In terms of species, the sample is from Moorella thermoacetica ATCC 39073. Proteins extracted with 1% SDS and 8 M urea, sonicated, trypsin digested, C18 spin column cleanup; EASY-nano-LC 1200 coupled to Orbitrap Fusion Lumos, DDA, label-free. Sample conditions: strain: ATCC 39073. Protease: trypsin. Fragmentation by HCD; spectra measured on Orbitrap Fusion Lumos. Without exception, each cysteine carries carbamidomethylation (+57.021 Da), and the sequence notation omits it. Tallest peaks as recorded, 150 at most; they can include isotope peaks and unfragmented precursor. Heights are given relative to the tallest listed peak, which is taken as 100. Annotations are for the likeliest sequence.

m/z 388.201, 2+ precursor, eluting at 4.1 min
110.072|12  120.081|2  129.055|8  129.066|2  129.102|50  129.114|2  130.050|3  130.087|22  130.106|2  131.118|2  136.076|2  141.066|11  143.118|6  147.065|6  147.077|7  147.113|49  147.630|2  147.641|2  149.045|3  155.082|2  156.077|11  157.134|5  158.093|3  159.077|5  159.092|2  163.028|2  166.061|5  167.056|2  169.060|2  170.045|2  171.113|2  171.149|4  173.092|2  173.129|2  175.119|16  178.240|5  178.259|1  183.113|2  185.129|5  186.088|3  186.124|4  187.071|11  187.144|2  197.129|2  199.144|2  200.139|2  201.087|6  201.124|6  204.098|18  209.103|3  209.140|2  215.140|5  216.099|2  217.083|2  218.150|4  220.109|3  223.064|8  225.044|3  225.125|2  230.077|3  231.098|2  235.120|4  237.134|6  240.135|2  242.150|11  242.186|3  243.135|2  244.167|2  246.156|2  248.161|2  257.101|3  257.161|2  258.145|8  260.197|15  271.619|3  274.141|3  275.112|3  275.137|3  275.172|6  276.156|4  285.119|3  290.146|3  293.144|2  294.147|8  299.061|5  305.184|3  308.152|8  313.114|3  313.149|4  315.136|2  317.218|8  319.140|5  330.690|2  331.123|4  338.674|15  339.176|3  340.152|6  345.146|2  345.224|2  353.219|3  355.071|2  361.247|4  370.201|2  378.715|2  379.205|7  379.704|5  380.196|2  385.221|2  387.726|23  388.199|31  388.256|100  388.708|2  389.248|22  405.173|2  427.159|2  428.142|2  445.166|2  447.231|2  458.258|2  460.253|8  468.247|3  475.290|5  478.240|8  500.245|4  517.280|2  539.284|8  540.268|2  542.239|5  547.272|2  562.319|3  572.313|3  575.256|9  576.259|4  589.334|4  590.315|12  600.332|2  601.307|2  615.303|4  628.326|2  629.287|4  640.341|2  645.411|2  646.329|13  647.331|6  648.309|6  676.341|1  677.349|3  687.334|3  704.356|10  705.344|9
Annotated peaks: 147.113 is y1+ +K, 260.197 is y2+ +I, 361.247 is y3+ +T, 475.290 is y4+ +N, 589.334 is y5+ +N, 704.356 is y6+ +D, 187.071 is b2+ +AD, 629.287 is b6+, 129.102 is y1-H2O+, 130.087 is y1-NH3+, 242.186 is y2-H2O+, 458.258 is y4-NH3+, 572.313 is y5-NH3+, 687.334 is y6-NH3+, 169.060 is b2-H2O+, 159.077 is a2+, 388.199 is precursor++, 445.166 is DNNT internal
Peptide: ADNNTIK [almost certain]
Formula: C31H54N10O13 | Calculated monoisotopic mass: 774.3872 Da | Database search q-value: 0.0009 | Measured neutral mass: 774.387 Da
Likely also present: VHAYGTK (2+, m/z 388.21): 237.134 is b2+, 248.161 is y2+, 305.184 is y3+, 468.247 is y4+, 539.284 is y5+, 676.341 is y6+